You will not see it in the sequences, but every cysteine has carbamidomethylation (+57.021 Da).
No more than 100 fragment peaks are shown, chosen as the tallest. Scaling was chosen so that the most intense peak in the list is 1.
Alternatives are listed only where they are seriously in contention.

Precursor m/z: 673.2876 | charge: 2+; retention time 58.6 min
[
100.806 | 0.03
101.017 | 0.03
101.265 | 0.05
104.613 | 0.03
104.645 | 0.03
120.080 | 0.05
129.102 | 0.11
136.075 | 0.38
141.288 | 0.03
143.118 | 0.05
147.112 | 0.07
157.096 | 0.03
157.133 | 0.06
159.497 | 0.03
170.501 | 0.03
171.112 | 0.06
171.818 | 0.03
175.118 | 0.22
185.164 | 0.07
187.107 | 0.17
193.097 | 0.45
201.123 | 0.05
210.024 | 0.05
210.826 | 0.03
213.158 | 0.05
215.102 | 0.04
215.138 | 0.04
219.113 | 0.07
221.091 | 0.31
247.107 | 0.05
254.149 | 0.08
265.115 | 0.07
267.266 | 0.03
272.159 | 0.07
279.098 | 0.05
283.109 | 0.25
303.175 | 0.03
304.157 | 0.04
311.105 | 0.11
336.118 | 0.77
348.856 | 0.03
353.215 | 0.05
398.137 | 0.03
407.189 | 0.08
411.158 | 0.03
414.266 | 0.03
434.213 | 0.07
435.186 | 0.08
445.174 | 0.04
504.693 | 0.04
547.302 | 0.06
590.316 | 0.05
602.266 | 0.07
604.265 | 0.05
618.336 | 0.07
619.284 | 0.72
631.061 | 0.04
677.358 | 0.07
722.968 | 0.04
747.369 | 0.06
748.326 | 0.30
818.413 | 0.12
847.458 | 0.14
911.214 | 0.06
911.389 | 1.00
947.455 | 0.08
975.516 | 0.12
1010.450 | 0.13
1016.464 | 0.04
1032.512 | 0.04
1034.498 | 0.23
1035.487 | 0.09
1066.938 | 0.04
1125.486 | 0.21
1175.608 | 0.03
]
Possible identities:
#1 GYDVYEPSMER: 0.99
PTMs: none; Elemental formula: C58H84N14O21S; Intensity explained: 47%; Bonds covered: 7 of 10; Source protein: L-threonate dehydrogenase (AXG93_4888s1040, A0A176VKK1); Protein positions: 397-407; Order not shown by the fragments: G1-Y2, P7-M9
Labelled peaks:
175.118: y1
304.157: y2
619.284: y5
748.326: y6
1010.450: y8
1125.486: y9
221.091: b2
336.118: b3
435.186: b4
193.097: a2
407.189: a4
187.107: int. DV-CO
215.102: int. DV
279.098: int. YD
445.174: int. EPSM
136.075: Imm-Y

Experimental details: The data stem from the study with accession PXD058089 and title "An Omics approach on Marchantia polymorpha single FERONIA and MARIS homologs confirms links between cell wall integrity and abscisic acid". Sample organism: Marchantia polymorpha. Conditions of this sample: run type: fraction series; material: thallus with rhizoids; pooled conditions: Tak-1, Tak-2, Mpfer-1, Mpmri-1; extract: strong cation exchange fractionation; fraction: SCX fraction 6. enzyme=trypsin. The instrument was Q Exactive Plus, and the fragmentation method was HCD.